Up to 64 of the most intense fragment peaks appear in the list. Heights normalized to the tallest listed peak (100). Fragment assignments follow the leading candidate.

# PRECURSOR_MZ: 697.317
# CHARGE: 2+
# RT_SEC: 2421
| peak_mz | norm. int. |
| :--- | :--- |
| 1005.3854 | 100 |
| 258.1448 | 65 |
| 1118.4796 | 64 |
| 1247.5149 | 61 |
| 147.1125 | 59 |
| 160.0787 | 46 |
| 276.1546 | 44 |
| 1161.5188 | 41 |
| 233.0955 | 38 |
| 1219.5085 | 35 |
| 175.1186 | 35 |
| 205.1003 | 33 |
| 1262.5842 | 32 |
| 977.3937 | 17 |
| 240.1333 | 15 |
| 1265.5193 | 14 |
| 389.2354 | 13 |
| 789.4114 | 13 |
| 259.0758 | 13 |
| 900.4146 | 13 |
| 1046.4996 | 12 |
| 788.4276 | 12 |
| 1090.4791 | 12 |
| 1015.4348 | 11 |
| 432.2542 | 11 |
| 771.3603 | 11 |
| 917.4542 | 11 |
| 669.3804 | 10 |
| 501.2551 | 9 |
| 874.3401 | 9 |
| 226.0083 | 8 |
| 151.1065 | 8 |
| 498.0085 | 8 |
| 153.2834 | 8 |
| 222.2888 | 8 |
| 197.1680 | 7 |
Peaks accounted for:
m/z 147.1125: y1
m/z 205.1003: a2
m/z 233.0955: b2
m/z 258.1448: y2-H2O
m/z 276.1546: y2
m/z 389.2354: y3
m/z 501.2551: y4-NH3
m/z 788.4276: y6
m/z 917.4542: y7
m/z 977.3937: a8
m/z 1005.3854: b8
m/z 1046.4996: y8
m/z 1090.4791: a9
m/z 1118.4796: b9
m/z 1161.5188: y9
m/z 1247.5149: b10
m/z 1262.5842: y10
Matches:
1. MTDEERNELEK: confident
Elemental formula: C55H92N16O24S
Share of listed intensity explained: 69%
Backbone bonds with an ion: 8 of 10
Precursor neutral mass: 1392.619 Da

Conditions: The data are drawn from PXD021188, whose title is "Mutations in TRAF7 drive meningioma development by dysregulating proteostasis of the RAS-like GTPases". In terms of species, the sample is from Homo sapiens. The sample: material: primary meningeal cells; extract: tryptic digest, total proteome. The sample was digested using trypsin. Acquired on Q Exactive HF.